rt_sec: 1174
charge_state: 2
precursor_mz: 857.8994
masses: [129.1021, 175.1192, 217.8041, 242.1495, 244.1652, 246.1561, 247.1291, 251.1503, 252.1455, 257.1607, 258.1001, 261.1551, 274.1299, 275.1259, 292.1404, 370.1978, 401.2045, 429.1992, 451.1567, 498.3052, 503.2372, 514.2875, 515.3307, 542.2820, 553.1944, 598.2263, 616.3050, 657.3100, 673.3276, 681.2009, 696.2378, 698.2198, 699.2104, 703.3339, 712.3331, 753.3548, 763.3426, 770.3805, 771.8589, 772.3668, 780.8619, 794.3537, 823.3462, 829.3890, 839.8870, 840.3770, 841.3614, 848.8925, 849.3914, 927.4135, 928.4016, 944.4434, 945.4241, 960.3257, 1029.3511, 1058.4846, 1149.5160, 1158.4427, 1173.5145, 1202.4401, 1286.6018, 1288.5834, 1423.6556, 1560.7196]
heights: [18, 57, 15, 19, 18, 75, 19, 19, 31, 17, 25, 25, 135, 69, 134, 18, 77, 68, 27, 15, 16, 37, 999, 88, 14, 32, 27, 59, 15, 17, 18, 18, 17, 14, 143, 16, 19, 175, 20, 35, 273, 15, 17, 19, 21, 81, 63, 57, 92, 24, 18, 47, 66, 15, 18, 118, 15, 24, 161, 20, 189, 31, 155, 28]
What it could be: {"GPHHLDNSSPGPGSEAR": "99%"}
Molecular formula: C70H107N25O26
Theoretical neutral mass: 1713.7819 Da
Intensity explained: 63%
Cleavages seen: 12 of 16
Protein: Ataxin-2-like protein (Atxn2l, Q7TQH0)
Location: 381-397
Precursor neutral mass: 1713.784 Da
Stretches of unproven order: P12-E15
Assignments: 175.1192 y1, 246.1561 y2, 616.3050 y6, 673.3276 y7, 770.3805 y8, 944.4434 y10, 1058.4846 y11, 1173.5145 y12, 1286.6018 y13, 1423.6556 y14, 712.3331 y14^2, 1560.7196 y15, 780.8619 y15^2, 829.3890 y16^2, 292.1404 b3, 429.1992 b4, 542.2820 b5, 657.3100 b6, 945.4241 b9, 703.3339 y14-H2O^2, 771.8589 y15-H2O^2, 274.1299 b3-H2O, 840.3770 b8-H2O, 841.3614 b8-NH3, 927.4135 b9-H2O, 401.2045 a4, 514.2875 a5, 848.8925 precursor-H2O^2, 849.3914 precursor-NH3^2, 247.1291 int. HH-CO, 251.1503 int. HL, 275.1259 int. HH, 503.2372 int. HHLD, 772.3668 y15-H2O^2 M+1

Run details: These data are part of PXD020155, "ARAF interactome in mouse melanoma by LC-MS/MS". The sample is from Mus musculus. The sample: strain: NRAS-mutated mouse melanoma cells; material: cultured melanoma cells; medium: HAM F-12 with 10% fetal bovine serum; extract: anti-ARAF immunoprecipitation, on-bead tryptic digest. Digestion of the proteins employed trypsin. Acquisition: HCD on Q Exactive HF-X.